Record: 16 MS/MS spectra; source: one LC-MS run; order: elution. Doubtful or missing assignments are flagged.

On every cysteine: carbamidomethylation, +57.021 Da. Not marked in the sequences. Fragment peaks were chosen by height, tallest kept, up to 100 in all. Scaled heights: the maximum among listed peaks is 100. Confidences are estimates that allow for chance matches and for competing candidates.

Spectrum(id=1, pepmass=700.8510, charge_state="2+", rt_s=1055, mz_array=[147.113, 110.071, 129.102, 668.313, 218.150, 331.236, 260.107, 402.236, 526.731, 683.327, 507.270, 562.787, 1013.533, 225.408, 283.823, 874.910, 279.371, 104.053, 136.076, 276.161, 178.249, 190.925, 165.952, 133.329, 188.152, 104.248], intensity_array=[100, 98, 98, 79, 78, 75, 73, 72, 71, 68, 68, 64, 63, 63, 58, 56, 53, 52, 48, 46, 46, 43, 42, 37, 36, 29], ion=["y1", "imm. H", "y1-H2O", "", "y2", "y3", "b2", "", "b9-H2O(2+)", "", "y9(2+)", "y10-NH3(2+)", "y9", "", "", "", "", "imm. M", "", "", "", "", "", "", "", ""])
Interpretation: MQQHNQTTTLAK, probability 0.85; alternatively none of these, probability 0.15
Modified residues: none; Formula: C57H97N19O20S; Theoretical neutral mass: 1399.6878 Da

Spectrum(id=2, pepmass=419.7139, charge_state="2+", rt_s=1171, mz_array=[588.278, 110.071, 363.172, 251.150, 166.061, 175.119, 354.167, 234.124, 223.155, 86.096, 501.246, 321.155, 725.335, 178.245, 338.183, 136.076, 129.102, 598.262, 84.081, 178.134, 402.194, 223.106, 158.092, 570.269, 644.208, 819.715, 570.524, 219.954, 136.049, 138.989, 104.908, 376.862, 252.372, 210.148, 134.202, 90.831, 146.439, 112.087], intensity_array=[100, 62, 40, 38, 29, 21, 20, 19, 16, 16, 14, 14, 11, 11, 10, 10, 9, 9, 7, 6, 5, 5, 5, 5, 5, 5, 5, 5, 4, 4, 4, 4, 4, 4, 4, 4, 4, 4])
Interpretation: none found

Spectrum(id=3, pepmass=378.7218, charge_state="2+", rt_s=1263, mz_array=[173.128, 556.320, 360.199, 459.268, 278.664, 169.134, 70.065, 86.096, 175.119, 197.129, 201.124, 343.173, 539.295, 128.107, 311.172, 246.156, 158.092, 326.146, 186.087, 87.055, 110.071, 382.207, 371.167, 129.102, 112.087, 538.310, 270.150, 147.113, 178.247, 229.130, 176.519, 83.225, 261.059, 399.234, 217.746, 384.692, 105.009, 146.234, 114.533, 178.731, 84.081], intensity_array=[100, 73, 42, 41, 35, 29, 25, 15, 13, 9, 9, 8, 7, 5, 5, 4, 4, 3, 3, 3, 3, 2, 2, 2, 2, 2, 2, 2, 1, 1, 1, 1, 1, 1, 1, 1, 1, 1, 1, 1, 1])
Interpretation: no peptide assigned

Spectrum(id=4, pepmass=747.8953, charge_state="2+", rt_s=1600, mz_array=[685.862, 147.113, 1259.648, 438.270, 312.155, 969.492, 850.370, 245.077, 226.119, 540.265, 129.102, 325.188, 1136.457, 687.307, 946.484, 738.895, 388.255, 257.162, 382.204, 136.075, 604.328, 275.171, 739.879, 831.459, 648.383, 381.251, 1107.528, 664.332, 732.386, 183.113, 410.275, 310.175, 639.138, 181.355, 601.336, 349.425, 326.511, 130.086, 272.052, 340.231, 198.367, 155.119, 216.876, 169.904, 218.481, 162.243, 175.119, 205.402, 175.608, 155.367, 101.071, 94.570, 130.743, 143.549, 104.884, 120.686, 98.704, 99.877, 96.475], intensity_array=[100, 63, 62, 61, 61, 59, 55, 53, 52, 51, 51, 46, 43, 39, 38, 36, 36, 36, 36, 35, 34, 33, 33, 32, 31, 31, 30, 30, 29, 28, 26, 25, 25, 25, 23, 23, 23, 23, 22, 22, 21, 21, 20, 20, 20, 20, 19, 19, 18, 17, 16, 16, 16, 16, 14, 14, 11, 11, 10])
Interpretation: no reliable match

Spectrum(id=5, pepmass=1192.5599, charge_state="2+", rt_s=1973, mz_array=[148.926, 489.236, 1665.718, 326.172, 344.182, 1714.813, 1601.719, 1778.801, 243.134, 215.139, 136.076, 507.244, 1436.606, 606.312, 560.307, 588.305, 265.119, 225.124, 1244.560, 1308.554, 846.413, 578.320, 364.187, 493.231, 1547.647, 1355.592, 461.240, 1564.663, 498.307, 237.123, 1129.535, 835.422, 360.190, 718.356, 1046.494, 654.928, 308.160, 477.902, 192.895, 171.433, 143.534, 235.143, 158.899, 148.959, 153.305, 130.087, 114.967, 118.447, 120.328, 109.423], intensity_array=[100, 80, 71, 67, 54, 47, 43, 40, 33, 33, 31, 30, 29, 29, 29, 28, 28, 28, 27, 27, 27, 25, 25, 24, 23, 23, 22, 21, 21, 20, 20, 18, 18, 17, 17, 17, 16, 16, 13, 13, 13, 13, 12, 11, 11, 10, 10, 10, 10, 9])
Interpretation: none found

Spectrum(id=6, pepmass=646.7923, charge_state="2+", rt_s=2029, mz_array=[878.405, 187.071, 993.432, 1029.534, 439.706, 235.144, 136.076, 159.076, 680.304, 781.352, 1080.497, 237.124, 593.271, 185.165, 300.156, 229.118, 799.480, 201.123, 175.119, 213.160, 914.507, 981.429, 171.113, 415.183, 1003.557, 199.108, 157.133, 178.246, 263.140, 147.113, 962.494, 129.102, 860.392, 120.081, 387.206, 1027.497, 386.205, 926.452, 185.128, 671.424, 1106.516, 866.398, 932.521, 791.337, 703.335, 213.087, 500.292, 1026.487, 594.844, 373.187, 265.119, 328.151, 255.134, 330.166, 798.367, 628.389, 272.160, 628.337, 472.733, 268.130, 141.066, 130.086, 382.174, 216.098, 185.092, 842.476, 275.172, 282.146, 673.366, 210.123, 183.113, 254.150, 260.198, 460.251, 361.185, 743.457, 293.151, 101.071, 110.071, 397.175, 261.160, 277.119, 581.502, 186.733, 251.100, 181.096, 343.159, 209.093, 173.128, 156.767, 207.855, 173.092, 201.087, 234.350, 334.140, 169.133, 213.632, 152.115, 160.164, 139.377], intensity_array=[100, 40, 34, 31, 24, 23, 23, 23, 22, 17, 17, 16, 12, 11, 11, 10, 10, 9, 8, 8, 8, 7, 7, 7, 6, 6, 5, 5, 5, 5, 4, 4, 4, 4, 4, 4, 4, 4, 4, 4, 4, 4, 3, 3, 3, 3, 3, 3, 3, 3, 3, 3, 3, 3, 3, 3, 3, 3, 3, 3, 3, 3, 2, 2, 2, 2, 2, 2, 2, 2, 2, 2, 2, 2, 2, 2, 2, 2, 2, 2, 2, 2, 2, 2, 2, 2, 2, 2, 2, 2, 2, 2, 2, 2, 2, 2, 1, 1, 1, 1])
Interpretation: no confident match
Several fragments fit a peptide of similar m/z: LVVDYNEVADR (2+), giving y1 175.12, b2 213.16, y3 361.19, y4 460.25, y6 703.34, y7 866.40, y8 981.43, y9 1080.50

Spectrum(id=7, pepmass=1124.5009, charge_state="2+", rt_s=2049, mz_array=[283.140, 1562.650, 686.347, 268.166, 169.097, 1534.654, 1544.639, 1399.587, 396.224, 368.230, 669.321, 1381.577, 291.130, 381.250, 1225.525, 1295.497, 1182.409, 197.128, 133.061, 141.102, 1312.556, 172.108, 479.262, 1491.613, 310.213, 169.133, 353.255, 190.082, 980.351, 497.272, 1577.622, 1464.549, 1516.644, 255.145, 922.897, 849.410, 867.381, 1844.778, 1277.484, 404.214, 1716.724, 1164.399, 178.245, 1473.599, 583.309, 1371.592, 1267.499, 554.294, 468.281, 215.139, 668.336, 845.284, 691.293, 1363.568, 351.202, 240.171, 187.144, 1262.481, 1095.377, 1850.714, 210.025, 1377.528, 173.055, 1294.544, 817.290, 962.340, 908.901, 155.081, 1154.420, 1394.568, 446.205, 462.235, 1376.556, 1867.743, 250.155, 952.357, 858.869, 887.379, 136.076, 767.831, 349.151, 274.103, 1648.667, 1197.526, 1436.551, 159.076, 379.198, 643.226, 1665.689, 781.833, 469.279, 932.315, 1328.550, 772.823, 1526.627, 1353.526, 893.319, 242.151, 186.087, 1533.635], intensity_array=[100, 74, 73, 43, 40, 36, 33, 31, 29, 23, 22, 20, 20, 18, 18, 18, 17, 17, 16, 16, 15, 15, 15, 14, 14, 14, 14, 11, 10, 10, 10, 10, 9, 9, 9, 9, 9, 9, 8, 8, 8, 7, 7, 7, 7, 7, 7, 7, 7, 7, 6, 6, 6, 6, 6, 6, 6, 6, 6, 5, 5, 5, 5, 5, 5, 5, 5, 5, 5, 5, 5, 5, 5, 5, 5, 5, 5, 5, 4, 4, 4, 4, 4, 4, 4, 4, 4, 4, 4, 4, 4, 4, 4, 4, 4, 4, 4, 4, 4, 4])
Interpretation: no reliable match

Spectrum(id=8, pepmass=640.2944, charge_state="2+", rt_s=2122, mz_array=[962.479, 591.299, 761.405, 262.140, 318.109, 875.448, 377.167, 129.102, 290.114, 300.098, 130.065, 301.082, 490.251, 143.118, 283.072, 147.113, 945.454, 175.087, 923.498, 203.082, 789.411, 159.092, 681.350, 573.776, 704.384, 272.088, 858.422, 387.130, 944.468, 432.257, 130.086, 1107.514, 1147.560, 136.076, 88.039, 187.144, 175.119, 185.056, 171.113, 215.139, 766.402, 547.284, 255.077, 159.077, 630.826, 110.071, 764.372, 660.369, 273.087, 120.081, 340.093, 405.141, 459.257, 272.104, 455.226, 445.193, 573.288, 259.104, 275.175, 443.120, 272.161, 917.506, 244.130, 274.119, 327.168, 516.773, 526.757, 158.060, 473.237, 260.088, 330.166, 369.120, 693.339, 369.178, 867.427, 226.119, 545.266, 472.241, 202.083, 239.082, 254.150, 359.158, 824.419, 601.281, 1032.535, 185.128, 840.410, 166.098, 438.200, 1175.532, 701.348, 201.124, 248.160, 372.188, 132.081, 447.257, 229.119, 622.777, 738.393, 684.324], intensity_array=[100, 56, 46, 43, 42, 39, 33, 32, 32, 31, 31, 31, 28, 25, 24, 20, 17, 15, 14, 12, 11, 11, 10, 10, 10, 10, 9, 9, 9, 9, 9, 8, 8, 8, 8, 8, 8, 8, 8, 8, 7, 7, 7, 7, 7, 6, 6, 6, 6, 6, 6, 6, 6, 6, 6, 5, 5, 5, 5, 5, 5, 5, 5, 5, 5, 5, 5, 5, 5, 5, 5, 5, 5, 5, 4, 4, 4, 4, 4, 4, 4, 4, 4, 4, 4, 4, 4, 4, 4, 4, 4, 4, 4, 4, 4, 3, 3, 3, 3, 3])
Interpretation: none found

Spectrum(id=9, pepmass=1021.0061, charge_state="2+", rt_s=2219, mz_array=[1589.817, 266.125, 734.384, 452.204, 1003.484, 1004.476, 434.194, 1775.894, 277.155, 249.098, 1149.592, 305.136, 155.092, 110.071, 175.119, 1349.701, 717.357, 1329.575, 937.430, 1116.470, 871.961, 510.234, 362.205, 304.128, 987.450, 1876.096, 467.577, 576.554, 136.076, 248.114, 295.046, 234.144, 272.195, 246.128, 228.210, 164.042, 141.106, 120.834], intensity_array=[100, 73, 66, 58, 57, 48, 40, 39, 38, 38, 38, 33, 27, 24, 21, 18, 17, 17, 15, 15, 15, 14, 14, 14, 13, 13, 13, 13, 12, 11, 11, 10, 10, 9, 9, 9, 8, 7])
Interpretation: not identified

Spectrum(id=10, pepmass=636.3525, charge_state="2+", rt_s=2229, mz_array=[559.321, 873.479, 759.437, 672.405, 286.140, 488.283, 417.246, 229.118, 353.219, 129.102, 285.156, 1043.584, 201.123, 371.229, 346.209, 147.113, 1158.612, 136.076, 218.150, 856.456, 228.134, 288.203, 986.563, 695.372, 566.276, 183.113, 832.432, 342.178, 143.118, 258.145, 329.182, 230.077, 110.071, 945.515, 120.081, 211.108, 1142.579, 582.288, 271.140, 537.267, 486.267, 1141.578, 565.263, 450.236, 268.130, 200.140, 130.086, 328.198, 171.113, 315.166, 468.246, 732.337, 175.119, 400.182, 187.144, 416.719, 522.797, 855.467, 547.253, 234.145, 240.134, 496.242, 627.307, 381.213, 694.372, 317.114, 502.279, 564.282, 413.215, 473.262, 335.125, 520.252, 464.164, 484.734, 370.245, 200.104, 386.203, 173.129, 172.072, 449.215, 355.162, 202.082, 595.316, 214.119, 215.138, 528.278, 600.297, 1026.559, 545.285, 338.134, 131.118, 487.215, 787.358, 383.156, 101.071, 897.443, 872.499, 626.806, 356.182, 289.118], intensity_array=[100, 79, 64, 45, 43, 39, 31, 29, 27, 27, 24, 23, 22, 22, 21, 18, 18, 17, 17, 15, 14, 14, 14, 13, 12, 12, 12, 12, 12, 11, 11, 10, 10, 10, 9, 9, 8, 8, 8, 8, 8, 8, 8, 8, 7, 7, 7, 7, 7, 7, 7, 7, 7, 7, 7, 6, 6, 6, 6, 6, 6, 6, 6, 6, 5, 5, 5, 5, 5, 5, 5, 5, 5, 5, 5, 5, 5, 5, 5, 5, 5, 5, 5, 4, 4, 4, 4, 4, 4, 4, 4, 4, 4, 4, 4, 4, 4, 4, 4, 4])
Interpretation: none found

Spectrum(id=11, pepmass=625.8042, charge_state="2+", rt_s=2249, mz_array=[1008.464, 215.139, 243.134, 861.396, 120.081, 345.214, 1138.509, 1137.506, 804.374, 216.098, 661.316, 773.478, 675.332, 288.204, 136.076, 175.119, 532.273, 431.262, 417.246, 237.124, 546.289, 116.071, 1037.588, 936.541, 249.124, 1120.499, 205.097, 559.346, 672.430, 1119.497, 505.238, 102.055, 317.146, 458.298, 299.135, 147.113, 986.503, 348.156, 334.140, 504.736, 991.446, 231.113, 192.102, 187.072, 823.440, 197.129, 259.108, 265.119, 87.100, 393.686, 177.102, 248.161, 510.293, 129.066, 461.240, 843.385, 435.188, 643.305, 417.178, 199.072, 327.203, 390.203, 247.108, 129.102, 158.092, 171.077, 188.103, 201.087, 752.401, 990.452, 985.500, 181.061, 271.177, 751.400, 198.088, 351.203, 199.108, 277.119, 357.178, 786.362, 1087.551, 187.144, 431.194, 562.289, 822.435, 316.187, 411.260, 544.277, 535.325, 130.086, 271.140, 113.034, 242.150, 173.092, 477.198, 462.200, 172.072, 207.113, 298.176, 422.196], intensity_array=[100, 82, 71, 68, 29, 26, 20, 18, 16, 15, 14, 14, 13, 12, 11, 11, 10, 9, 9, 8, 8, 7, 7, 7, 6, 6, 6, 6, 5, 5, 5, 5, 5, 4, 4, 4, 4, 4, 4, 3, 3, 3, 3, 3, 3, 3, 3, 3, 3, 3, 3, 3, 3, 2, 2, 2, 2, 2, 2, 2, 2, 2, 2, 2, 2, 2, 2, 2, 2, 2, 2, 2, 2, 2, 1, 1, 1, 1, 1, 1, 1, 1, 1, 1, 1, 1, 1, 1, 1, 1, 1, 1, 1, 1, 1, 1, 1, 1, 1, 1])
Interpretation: none found
Several fragments fit a peptide of similar m/z: YTYATDALGFK (2+), giving y1 147.11, b2 265.12, y3 351.20, y5 535.33, y7 751.40, y8 822.44, y9 985.50

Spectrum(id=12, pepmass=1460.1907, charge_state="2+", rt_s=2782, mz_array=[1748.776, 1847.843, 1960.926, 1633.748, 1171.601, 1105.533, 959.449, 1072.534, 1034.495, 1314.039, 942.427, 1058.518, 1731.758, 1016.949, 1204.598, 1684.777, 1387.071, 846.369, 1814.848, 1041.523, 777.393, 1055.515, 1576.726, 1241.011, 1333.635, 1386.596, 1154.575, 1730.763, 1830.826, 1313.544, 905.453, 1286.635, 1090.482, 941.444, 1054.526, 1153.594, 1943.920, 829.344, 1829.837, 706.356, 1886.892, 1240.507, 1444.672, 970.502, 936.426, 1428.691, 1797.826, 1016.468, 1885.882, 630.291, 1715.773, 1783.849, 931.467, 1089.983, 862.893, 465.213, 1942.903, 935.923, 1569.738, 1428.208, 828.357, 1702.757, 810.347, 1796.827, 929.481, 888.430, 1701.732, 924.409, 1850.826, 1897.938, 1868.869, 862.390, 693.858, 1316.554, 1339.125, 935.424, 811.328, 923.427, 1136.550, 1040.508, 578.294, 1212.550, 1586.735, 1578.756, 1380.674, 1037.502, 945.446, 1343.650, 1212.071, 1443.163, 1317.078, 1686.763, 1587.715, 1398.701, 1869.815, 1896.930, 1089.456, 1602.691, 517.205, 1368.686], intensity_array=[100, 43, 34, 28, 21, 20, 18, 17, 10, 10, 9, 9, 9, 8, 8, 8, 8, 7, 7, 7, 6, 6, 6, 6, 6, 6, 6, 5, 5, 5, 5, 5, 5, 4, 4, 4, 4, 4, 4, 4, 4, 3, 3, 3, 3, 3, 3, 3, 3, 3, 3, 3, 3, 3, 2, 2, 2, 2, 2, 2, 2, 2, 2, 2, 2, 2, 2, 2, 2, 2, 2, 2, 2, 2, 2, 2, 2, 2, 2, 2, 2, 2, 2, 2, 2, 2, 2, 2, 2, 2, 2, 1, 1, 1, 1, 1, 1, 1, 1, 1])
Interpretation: unidentified

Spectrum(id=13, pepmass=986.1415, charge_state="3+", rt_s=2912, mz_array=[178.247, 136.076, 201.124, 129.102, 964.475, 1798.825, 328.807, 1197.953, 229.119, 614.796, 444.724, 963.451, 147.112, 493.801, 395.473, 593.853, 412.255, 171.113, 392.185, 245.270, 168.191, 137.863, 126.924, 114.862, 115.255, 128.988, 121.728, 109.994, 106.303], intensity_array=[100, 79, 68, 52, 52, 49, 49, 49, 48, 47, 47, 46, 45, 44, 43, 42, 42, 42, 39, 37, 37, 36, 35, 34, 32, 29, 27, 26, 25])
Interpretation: unidentified

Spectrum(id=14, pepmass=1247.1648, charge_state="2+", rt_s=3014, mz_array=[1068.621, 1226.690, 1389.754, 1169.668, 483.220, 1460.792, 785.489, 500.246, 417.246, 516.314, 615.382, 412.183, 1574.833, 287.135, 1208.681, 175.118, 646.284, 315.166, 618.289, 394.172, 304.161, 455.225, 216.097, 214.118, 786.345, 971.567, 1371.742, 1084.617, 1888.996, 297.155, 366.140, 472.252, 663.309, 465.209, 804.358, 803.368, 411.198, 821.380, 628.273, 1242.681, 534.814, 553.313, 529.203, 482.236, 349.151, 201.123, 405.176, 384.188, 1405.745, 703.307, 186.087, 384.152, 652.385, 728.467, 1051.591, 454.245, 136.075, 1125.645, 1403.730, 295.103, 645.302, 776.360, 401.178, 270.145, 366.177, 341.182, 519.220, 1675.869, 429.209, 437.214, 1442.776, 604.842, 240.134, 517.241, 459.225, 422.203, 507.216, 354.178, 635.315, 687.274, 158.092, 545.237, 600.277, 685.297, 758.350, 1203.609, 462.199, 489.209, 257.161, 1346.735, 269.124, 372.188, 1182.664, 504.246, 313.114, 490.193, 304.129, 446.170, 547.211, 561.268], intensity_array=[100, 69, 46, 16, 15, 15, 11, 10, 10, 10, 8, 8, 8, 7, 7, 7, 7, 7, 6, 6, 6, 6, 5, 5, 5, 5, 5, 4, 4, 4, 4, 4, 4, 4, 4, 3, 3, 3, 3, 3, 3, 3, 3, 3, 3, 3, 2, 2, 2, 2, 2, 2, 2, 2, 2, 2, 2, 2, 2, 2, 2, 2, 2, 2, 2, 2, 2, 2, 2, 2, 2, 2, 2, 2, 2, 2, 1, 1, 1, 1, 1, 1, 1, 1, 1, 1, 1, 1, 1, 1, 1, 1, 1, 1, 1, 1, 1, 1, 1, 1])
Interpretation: no confident match

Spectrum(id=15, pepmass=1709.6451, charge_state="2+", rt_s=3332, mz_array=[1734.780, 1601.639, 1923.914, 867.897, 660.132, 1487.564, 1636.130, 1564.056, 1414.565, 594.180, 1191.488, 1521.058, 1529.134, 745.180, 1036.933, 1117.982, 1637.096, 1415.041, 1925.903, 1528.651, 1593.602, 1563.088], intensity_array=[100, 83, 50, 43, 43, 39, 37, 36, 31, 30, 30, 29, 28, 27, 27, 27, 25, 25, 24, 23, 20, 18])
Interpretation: unassigned

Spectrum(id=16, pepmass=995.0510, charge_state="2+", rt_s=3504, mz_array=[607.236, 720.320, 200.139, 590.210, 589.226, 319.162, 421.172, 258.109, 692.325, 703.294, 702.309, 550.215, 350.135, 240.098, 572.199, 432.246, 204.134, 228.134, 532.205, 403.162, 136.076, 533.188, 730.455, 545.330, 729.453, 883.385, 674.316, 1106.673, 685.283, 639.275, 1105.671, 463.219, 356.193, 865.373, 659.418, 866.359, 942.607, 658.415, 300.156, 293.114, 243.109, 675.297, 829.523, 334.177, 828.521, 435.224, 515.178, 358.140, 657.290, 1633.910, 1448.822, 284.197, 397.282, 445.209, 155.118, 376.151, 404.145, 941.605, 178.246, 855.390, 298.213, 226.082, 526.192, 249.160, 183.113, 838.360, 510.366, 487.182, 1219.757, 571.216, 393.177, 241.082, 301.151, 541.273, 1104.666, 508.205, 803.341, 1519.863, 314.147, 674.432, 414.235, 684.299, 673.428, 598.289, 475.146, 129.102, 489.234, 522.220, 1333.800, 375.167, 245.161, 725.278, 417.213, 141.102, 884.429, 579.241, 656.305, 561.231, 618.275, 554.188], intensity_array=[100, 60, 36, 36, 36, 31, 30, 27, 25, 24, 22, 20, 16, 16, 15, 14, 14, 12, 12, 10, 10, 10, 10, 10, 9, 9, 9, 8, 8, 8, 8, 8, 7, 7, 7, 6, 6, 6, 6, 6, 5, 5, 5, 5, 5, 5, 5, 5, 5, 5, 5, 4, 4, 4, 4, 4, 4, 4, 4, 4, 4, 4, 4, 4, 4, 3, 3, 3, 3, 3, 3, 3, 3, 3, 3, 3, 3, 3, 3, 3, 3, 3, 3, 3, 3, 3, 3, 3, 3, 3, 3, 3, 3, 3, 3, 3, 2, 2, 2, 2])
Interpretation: no peptide assigned

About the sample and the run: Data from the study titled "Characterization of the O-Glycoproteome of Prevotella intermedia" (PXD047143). Derived from Prevotella intermedia ATCC 25611 = DSM 20706. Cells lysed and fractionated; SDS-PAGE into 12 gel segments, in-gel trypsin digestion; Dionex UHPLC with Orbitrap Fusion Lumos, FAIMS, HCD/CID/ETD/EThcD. Sample conditions: strain: ATCC 25611. Digestion enzyme: trypsin. Mass spectrometer used: Orbitrap Fusion Lumos.